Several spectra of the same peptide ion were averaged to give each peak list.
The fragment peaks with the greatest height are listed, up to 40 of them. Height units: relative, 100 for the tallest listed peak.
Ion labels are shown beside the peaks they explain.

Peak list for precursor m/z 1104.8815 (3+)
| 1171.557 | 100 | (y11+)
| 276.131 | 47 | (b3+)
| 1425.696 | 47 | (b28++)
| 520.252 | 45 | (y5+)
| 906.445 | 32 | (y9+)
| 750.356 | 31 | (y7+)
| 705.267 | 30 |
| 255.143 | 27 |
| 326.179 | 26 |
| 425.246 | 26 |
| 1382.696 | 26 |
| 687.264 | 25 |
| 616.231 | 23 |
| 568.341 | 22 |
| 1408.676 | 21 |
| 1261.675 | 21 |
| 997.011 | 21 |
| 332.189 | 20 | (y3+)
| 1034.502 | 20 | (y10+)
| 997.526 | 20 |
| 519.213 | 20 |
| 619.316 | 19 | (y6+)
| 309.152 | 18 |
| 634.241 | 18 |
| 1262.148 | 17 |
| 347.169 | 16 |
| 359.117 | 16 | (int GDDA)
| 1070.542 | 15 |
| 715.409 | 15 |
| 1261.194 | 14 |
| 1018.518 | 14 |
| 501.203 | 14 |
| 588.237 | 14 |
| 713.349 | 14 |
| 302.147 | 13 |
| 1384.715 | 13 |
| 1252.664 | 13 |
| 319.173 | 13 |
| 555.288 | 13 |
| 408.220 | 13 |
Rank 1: AGFGGDDAPRAVFPSMVGRPRHQGVMVGMGQK (good, 90%)
PTMs: none; Elemental formula: C142H226N46O40S3; Calculated monoisotopic mass: 3311.6227 Da; Matched intensity: 40%; Backbone bonds with an ion: 9 of 31; Protein match: Beta-actin-like protein 2 (Actbl2, Q8BFZ3); Location: 20-51

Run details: Origin (species): Mus musculus. Precursors were fragmented using HCD.